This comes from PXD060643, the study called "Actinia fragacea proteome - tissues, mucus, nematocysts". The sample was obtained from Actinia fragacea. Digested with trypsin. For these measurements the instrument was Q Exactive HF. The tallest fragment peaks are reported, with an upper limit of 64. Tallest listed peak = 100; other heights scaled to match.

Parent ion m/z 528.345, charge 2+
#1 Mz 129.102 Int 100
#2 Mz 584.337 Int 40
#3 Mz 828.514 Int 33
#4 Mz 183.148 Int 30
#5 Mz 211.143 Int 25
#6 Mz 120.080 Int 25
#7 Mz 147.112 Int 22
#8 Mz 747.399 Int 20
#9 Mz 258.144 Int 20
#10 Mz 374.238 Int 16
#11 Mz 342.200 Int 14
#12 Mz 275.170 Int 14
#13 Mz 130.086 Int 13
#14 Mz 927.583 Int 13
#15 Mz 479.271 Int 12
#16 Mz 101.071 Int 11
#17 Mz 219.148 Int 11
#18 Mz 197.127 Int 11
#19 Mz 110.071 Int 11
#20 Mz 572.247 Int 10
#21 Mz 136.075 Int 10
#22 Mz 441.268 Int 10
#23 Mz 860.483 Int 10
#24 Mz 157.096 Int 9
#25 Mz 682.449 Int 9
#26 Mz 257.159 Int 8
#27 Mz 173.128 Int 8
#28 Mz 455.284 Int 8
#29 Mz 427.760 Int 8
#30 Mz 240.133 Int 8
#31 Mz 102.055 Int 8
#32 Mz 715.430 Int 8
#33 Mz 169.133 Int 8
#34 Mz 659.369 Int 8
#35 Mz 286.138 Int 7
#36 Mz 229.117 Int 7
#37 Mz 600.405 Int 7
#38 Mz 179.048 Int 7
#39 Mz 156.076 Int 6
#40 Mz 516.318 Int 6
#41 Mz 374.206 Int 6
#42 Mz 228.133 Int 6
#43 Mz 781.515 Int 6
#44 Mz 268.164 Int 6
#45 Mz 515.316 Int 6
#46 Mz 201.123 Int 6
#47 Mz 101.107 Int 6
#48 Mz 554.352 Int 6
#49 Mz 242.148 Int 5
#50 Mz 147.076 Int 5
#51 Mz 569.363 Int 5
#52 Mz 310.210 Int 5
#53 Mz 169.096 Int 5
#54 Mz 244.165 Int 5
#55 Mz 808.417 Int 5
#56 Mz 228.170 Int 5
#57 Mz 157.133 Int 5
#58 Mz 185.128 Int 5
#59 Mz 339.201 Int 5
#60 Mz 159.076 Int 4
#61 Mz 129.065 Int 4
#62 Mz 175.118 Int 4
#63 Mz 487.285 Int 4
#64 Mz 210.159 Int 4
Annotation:
m/z 147.112: y_1 +K
m/z 275.170: y_2 +Q
m/z 374.238: y_3 +V
m/z 244.165: y_4++ +I
m/z 600.405: y_5 +L
m/z 715.430: y_6 +D
m/z 828.514: y_7 +L
m/z 927.583: y_8 +V
m/z 228.170: b_2 +KV
m/z 569.363: b_5 +LDL
m/z 682.449: b_6 +I
m/z 781.515: b_7 +V
m/z 129.102: y_1-H2O
m/z 130.086: y_1-NH3
m/z 257.159: y_2-H2O
m/z 258.144: y_2-NH3
m/z 210.159: b_2-H2O
m/z 211.143: b_2-NH3
m/z 101.107: a_1
m/z 342.200: int. LDL
m/z 441.268: int. VLDL
m/z 455.284: int. LDLI
m/z 101.071: imm Q
Match: KVLDLIVQK 0.99
Modified residues: none | Explained intensity: 49% | Cleavages seen: 8 of 8 | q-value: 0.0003 | Source protein: Heat shock 70 kDa protein 4-like isoform X1 (LOC116299018, A0A6P8I4K5) | Location: 713-721